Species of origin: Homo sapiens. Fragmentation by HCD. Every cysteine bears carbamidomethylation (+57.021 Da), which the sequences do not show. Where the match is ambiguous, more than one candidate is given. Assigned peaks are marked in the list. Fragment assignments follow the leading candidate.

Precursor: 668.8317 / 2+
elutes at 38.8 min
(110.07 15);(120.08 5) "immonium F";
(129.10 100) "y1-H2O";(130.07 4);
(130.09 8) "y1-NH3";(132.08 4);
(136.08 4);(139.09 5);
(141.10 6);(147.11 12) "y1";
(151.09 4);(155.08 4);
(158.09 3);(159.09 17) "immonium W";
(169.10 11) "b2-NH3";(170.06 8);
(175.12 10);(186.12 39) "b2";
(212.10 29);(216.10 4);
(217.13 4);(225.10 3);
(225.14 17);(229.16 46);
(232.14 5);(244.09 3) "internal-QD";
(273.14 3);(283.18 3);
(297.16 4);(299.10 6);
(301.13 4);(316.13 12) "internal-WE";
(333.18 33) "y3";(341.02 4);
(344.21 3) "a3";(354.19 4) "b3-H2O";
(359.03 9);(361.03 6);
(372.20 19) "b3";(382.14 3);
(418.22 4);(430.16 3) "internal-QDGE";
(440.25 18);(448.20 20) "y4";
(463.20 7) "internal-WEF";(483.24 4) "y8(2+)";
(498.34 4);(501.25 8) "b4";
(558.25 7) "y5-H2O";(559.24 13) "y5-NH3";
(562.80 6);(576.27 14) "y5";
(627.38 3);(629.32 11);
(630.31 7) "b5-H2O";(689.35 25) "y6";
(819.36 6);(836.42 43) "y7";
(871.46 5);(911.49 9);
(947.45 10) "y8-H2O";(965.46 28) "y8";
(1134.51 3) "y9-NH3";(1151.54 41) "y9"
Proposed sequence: GKWEFLQDGEK [confident]
Modifications: none
Calculated monoisotopic mass: 1335.6459 Da
Error: +2.2 ppm
Bonds covered: 8 of 10
Observed mass: 1335.649 Da
Order taken from the database: G1-K2, G9-E10